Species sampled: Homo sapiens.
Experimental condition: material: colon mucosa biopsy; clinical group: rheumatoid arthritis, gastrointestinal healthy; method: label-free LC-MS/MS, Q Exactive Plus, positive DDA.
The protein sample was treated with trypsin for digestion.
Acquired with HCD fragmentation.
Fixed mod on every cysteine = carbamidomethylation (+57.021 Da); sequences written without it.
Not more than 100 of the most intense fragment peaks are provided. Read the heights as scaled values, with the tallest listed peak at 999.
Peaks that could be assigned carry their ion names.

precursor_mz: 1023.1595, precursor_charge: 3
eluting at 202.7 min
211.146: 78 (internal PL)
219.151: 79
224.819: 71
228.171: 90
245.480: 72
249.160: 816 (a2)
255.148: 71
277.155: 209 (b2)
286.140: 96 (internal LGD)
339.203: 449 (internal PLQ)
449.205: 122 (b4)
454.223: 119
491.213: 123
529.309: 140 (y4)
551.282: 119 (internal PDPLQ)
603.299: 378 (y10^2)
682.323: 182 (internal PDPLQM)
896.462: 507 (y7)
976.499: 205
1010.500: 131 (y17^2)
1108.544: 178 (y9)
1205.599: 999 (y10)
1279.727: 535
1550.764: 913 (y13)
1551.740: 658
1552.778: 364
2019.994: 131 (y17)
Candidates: {"YLGDASVEPDPLQMPTFPPDYGFPERK picked at isotope +1": "90%"}
Modified residues: none; Matched intensity: 70%; Protein match: NADH dehydrogenase [ubiquinone] 1 beta subcomplex subunit 7 (NDUFB7, P17568); Location: 9-35; Observed mass: 3066.457 Da (M+1 peak)